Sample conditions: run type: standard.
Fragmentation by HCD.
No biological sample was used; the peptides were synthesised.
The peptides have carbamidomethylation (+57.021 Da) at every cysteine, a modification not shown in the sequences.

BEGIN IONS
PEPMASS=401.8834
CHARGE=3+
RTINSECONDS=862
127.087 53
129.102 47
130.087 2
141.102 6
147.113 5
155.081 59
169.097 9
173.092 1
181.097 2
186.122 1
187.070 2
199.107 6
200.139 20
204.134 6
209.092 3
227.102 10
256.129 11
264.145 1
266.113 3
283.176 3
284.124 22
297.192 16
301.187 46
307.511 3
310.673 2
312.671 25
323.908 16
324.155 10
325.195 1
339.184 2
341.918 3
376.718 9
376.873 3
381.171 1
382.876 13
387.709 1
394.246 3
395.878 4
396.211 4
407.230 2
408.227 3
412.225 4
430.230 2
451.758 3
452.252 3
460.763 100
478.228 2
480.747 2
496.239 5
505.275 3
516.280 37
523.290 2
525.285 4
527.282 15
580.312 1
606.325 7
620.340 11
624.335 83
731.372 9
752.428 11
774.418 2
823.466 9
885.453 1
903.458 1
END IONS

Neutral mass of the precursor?
1202.628 Da, where the mass equals 3 times (m/z − 1.00728).

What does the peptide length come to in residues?
It contains 12 residues.

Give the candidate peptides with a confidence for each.
GPEPAKPPEPGK (confident, 99%)

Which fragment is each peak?
147.113 y1, 204.134 y2, 301.187 y3, 430.230 y4, 527.282 y5, 264.145 y5++, 624.335 y6, 312.671 y6++, 752.428 y7, 376.718 y7++, 823.466 y8, 460.763 y9++, 307.511 y9+++, 525.285 y10++, 382.876 y11+++, 155.081 b2, 284.124 b3, 580.312 b6, 339.184 b7++, 774.418 b8, 387.709 b8++, 903.458 b9, 129.102 y1-H2O, 130.087 y1-NH3, 186.122 y2-H2O, 283.176 y3-H2O, 606.325 y6-H2O, 451.758 y9-H2O++, 452.252 y9-NH3++, 516.280 y10-H2O++, 266.113 b3-H2O, 885.453 b9-H2O, 127.087 a2, 256.129 a3, 395.878 precursor-H2O+++, 396.211 precursor-NH3+++, 141.102 int. PA-CO, 169.097 int. PA, 199.107 int. PE-CO, 200.139 int. AK, 209.092 int. PE-H2O, 227.102 int. PE, 297.192 int. PAK, 324.155 int. PEP, 394.246 int. PAKP, 478.228 int. PPEPG, 523.290 int. PEPAK, 620.340 int. PEPAKP